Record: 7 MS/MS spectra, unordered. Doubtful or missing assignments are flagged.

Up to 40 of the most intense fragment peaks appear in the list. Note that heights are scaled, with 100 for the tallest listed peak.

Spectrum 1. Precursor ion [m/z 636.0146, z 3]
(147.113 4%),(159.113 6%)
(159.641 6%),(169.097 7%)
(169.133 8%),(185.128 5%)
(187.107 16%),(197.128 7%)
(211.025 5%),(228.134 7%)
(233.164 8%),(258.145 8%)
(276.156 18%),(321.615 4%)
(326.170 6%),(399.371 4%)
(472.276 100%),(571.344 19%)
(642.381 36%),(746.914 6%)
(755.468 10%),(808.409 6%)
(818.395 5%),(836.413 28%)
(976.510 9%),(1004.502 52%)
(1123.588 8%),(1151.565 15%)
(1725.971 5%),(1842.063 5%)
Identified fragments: 147.113 (y1), 159.113 (a2), 169.097 (b2-18), 169.133 (int(VP-28)), 185.128 (int(LA)), 187.107 (b2), 197.128 (int(VP)), 228.134 (int(VQ)), 258.145 (y2-18), 276.156 (y2), 326.170 (int(PVE)), 472.276 (y4), 571.344 (y5), 642.381 (y6), 755.468 (y7), 818.395 (b8-18), 836.413 (b8), 976.510 (a10), 1004.502 (b10), 1151.565 (b11)
Candidate sequences:
1. VSVQLEASPAFLAVPVEK with a sodium ion in place of a proton (+21.982 Da) (unlocalised) 90%

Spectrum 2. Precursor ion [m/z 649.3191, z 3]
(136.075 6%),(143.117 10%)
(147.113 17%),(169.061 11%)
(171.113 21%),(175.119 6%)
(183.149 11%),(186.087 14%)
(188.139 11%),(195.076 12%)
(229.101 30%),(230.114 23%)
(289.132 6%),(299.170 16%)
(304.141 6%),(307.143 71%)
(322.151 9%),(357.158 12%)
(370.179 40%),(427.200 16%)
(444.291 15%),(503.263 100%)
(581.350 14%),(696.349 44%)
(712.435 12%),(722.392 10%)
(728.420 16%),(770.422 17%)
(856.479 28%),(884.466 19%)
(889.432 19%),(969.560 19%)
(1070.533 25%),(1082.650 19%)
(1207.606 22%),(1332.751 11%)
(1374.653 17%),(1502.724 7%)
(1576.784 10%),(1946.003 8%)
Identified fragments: 143.117 (int(LG-28)), 147.113 (y1), 171.113 (int(LG)), 186.087 (int(GQ)), 229.101 (a2), 289.132 (y2-18), 299.170 (int(LGQ)), 304.141 (int(PSH-18)), 307.143 (y2), 322.151 (int(PSH)), 357.158 (int(PVC(cam))), 370.179 (b3), 427.200 (b4), 503.263 (y4), 696.349 (y12^2), 770.422 (y7), 884.466 (y8), 1207.606 (y10), 1374.653 (y12-17), 1502.724 (y13-17)
Candidate sequences:
1. C(pyrocam)ILGQPSHWNGPLPVC(cam)K 70%
2. anything else 30%

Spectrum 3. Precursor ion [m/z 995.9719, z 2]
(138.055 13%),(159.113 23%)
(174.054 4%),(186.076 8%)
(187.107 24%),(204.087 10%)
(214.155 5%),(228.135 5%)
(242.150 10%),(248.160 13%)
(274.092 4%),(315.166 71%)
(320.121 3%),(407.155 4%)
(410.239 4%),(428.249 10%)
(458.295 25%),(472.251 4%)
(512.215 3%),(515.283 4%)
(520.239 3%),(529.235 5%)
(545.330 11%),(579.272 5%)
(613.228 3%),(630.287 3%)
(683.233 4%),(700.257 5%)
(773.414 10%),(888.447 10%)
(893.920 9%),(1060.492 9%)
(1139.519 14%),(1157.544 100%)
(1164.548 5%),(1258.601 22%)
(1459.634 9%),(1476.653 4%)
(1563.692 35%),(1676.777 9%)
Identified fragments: 159.113 (a2), 187.107 (b2), 214.155 (int(QL-28)), 228.135 (int(VQ)), 242.150 (int(QL)), 248.160 (y2), 315.166 (b3), 407.155 (int(SW(diox)T)), 410.239 (b4-18), 428.249 (b4), 458.295 (y4), 515.283 (b5), 520.239 (int(LSW(diox)T)), 545.330 (y5), 579.272 (y11^2), 773.414 (y7), 888.447 (y8), 893.920 (y16-18^2), 1060.492 (y10), 1157.544 (y11), 1258.601 (y12), 1459.634 (y13-17), 1476.653 (y13), 1563.692 (y14), 1676.777 (y15)
Candidate sequences:
1. SVQLSW(diox)TPGDDNNSPITK 90%
Molecular formula: C84H131N23O33

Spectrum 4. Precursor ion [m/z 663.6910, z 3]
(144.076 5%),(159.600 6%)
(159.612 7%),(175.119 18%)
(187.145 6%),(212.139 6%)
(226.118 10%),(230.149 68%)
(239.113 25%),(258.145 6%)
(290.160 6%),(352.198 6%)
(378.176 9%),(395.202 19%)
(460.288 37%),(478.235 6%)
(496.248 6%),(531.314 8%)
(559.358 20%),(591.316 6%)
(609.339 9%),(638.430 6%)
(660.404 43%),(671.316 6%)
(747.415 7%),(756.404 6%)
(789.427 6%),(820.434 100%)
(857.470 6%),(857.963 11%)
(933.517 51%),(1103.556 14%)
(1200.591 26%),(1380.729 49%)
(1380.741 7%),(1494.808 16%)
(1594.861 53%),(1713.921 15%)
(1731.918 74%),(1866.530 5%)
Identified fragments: 175.119 (y1), 230.149 (a2), 239.113 (int(HT)), 258.145 (b2), 352.198 (int(LHT)), 395.202 (b3), 460.288 (y4), 478.235 (b4-18), 496.248 (b4), 531.314 (y9^2), 559.358 (y5), 609.339 (b5), 660.404 (y6), 747.415 (y13^2), 756.404 (b6), 789.427 (y14-17^2), 820.434 (y7), 933.517 (y8), 1380.729 (y12), 1594.861 (y14), 1713.921 (y15-18), 1731.918 (y15)
Candidate sequences:
1. (cam)-SLHTLFGDKLC(cam)TVATLR 65%
2. SLH(cam)TLFGDKLC(cam)TVATLR 5%
3. anything else 30%
The site of the modification is ambiguous.

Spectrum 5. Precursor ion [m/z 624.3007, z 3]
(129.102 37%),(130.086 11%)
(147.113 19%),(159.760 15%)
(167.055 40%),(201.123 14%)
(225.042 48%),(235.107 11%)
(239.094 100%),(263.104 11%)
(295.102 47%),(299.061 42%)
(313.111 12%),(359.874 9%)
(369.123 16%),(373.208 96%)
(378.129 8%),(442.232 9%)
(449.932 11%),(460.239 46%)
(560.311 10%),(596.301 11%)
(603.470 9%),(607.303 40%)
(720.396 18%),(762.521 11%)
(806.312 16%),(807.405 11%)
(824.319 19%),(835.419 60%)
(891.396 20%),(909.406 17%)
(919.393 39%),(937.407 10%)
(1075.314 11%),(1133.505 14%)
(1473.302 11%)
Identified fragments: 129.102 (y1-18), 130.086 (y1-17), 147.113 (y1), 235.107 (int(FS)), 373.208 (y3), 442.232 (y4-18), 460.239 (y4), 607.303 (y5), 720.396 (y6), 806.312 (b7-18), 807.405 (y14^2), 824.319 (b7), 835.419 (y7), 909.406 (a8), 919.393 (b8-18), 937.407 (b8), 1133.505 (b10-18)
Candidate sequences:
1. EQLQDMGLVDLFSPEK plus a sodium ion in place of a proton (+21.982 Da), site not determined 90%

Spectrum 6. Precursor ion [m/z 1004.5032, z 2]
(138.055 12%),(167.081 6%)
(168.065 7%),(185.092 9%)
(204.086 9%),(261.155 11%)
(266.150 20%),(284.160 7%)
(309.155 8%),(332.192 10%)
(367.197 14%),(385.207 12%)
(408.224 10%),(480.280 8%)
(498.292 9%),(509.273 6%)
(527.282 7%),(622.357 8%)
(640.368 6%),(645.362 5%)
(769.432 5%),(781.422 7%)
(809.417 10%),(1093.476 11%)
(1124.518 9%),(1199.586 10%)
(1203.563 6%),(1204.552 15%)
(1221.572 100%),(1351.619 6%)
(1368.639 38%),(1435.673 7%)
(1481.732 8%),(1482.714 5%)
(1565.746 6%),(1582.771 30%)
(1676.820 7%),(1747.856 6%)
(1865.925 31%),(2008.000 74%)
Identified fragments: 167.081 (int(PS-18)), 185.092 (int(PS)), 261.155 (y2), 266.150 (int(PSV-18)), 284.160 (int(PSV)), 309.155 (b4-18), 332.192 (y3), 385.207 (int(PSVT)), 408.224 (b5-18), 498.292 (int(PSVTL)), 509.273 (b6-18), 527.282 (b6), 622.357 (b7-18), 640.368 (b7), 645.362 (int(PSVTLF)), 769.432 (b8-18), 1124.518 (y10), 1203.563 (y11-18), 1204.552 (y11-17), 1221.572 (y11), 1351.619 (y12-17), 1368.639 (y12), 1435.673 (b14), 1481.732 (y13), 1565.746 (y14-17), 1582.771 (y14), 1676.820 (b16), 1747.856 (b17), 1865.925 (y17), 2008.000 (parent)
Candidate sequences:
1. AAPSVTLFPPSSEELQANK plus a sodium ion in place of a proton (+21.982 Da), site not determined 90%

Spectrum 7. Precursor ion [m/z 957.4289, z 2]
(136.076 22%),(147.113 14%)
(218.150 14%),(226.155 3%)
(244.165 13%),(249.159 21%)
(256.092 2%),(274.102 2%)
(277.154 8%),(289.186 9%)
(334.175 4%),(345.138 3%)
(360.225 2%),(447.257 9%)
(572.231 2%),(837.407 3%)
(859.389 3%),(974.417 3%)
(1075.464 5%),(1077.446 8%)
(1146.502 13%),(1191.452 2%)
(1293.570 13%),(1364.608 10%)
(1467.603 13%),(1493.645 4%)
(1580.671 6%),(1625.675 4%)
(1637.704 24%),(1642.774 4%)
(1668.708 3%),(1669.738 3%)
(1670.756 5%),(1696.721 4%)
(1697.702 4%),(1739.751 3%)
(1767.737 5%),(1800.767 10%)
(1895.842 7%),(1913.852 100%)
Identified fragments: 136.076 (immonium Y), 147.113 (y1), 218.150 (y2), 249.159 (a2), 256.092 (int(GSE-18)), 274.102 (int(GSE)), 277.154 (b2), 289.186 (y3), 334.175 (b3), 345.138 (int(GSEA)), 360.225 (y4), 447.257 (y5), 837.407 (y8), 974.417 (y9), 1075.464 (y10), 1077.446 (b10), 1146.502 (y11), 1293.570 (y12), 1364.608 (y13), 1467.603 (b13), 1493.645 (y14), 1580.671 (y15), 1625.675 (b15), 1637.704 (y16), 1668.708 (a16), 1696.721 (b16), 1739.751 (a17), 1767.737 (b17), 1800.767 (y17), 1913.852 (parent)
Candidate sequences:
1. LYGSEAFATDFQDSAAAK + a sodium ion in place of a proton (+21.982 Da) (site open) 90%

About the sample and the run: Species sampled: Homo sapiens. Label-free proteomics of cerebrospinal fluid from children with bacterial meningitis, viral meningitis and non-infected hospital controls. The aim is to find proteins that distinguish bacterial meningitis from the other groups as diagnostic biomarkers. Digestion protease: trypsin. The measurements were made on Q Exactive. These are deconvoluted peaks, so an ion of higher charge, the precursor included, can appear at its 1+ m/z.